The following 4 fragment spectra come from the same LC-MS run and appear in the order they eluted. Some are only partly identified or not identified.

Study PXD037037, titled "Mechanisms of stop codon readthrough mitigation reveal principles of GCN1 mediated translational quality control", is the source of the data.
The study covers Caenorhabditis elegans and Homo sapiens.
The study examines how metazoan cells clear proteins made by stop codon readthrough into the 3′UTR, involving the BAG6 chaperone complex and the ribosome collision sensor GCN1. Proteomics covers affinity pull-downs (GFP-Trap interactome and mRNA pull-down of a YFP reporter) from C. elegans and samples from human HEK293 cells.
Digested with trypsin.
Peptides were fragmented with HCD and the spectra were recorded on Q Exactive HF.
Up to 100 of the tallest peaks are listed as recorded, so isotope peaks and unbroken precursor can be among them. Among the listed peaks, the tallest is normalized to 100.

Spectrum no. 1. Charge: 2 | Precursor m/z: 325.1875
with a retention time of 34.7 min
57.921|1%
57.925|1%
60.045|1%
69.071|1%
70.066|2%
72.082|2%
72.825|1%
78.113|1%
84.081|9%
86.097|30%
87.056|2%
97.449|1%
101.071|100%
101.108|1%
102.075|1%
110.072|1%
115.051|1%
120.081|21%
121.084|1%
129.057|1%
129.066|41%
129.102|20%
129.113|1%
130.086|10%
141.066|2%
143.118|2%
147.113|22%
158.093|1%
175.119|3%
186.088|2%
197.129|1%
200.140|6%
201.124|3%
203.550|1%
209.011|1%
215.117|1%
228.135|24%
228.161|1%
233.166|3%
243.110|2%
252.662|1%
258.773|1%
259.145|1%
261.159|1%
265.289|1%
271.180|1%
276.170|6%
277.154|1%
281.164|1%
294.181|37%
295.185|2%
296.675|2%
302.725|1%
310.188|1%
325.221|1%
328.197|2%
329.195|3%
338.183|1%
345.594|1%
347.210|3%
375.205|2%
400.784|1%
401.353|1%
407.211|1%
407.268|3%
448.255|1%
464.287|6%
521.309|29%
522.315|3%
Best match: GAGGIFK, strong
Residues the ladder does not order: none
Assignments:
84.081	imm K-17
86.097	imm L/I
87.056	internal GG-28
101.071	a2
101.108	imm K
102.075	a2 isotope
115.051	internal GG
120.081	imm F
121.084	imm F isotope
129.066	b2
129.102	y1-18
130.086	y1-17
147.113	y1
158.093	a3
186.088	b3
228.135	internal GGI
243.110	b4
261.159	y5^2+
276.170	y2-18
277.154	y2-17
294.181	y2
295.185	y2 isotope
296.675	y6^2+
338.183	b5-18
375.205	internal GGIF
407.268	y3
464.287	y4
521.309	y5
522.315	y5 isotope

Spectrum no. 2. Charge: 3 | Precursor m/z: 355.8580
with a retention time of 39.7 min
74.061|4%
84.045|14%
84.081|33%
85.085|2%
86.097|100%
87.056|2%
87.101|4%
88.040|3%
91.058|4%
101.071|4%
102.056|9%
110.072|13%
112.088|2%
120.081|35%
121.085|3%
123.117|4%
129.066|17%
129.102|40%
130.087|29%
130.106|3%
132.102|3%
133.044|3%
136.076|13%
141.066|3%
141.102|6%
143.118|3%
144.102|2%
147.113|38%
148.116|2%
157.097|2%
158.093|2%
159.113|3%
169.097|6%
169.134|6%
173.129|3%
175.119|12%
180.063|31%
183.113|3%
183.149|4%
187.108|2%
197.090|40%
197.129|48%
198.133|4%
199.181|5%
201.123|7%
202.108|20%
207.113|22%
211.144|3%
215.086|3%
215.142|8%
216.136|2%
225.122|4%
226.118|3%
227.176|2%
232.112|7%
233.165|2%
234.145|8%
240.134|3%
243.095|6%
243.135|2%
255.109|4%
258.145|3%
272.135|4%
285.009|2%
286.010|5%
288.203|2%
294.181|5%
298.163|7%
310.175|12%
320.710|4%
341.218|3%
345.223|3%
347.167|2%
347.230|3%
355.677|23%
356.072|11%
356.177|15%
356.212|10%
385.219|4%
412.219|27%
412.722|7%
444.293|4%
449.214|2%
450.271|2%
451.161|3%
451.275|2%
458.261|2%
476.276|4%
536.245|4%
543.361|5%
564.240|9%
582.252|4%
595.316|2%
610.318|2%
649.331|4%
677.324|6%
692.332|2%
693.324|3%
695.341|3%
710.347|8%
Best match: EILDRYEK, strong
Residues the ladder does not order: E1-I2, R5-E7
Assignments:
74.061	y1^2+
84.045	imm E-18
84.081	imm K-17
85.085	imm K-17 isotope
86.097	imm L/I
87.101	imm L/I isotope
88.040	imm D
102.056	a1
112.088	imm R-17
129.102	y1-18
130.087	y1-17
130.106	y1-18 isotope
136.076	imm Y
147.113	y1
148.116	y1 isotope
215.142	a2
225.122	b2-18
243.135	b2
258.145	y2-18
298.163	y4^2+
347.167	y5-17^2+
385.219	internal LDR
412.219	y6^2+
412.722	y6^2+ isotope
449.214	internal RYE
564.240	internal DRYE
595.316	y4
610.318	b5-17
692.332	y5-18
693.324	y5-17
710.347	y5

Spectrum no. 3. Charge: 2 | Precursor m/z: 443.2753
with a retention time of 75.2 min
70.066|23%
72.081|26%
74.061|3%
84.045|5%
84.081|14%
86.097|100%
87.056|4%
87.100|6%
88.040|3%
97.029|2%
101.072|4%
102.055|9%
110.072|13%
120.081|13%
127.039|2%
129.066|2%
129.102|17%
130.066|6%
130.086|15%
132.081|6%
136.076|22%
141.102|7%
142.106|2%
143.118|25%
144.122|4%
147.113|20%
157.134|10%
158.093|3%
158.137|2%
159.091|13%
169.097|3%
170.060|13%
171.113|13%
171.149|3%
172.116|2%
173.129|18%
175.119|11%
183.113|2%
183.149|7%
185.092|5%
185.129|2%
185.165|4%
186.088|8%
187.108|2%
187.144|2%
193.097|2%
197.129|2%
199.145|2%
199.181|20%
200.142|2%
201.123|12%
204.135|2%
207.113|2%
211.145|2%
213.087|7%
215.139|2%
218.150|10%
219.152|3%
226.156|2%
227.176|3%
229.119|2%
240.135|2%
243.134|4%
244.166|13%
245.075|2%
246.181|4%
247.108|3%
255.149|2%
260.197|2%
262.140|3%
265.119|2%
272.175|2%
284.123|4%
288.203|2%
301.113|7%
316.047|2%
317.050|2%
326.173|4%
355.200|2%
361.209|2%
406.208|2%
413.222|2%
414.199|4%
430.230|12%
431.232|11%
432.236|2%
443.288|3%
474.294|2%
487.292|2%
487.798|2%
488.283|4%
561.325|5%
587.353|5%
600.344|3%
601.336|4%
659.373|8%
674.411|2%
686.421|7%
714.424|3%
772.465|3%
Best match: LLNADIVK, strong
Residues the ladder does not order: N3-A4, D5-I6
Assignments:
72.081	imm V
84.081	imm K-17
86.097	imm L/I
87.056	imm N
87.100	imm L/I isotope
88.040	imm D
129.102	y1-18
130.086	y1-17
147.113	y1
199.181	a2
227.176	b2
246.181	y2
301.113	internal NAD
414.199	internal LNAD
474.294	y4
659.373	y6
772.465	y7

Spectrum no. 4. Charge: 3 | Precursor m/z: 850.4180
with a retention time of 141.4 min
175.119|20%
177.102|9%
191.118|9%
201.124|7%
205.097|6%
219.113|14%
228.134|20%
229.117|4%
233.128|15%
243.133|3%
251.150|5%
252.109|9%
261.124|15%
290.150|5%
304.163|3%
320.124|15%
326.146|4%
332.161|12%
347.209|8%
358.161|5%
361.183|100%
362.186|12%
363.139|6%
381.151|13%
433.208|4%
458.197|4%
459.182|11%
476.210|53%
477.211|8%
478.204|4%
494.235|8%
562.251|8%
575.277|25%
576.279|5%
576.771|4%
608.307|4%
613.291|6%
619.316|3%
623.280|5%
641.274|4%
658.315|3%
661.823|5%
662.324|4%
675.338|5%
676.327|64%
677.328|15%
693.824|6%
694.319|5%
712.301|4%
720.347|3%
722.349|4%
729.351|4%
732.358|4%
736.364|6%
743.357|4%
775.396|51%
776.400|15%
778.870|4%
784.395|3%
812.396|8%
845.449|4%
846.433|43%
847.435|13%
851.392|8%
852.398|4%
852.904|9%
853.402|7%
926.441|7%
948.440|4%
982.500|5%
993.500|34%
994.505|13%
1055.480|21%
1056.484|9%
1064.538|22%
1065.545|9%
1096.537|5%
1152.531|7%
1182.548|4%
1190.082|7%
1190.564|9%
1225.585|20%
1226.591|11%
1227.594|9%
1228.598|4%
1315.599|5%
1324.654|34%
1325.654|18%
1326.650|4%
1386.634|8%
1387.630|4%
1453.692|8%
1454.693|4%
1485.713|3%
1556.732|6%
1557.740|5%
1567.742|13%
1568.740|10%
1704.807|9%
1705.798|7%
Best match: unassigned